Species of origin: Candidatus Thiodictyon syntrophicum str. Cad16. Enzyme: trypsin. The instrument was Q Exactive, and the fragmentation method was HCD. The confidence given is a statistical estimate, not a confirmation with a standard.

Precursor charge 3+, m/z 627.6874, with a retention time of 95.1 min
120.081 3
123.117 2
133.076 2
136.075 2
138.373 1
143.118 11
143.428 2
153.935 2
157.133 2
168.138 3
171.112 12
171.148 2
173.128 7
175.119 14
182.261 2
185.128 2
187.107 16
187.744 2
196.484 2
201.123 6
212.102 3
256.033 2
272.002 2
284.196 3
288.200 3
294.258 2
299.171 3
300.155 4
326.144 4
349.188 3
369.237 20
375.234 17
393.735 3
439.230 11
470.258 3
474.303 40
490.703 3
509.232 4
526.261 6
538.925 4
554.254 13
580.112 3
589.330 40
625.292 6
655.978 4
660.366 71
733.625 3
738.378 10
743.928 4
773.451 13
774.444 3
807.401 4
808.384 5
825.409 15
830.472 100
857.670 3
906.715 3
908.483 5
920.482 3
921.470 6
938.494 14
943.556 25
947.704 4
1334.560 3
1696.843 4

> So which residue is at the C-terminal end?
Residue: arginine (R).

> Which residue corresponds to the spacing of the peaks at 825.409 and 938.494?
The gap is 113.085, which matches leucine or isoleucine (L/I), residue mass 113.084.

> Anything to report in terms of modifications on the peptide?
No, there is none to report.

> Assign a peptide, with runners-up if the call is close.
LSPNNLDALIGLADVSLR - 99%

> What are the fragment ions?
y8 830.472, y6 660.366, y5 589.330, y4 474.303, y9 943.556, y3 375.234, int(VS) 187.107, b8 825.409, y1 175.119, b9 938.494, y7 773.451, int(PNNLD) 554.254, int(IG) 171.112, int(PNNL) 439.230, int(IG-CO) 143.118, a2 173.128, int(PNNLDA) 625.292, b9-NH3 921.470, b2 201.123, b5 526.261, b8-NH3 808.384, b8-H2O 807.401, int(LDA) 300.155, b5-NH3 509.232, int(PNN) 326.144, b9-H2O 920.482, int(LIG) 284.196, int(PN) 212.102, y2 288.200, int(AL) 185.128, int(AL-CO) 157.133

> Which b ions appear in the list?
b2, b5, b8 and b9.

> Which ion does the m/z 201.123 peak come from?
The peak at m/z 201.123 is the ion b2, which here means the first 2 residues (LS), charge 1+.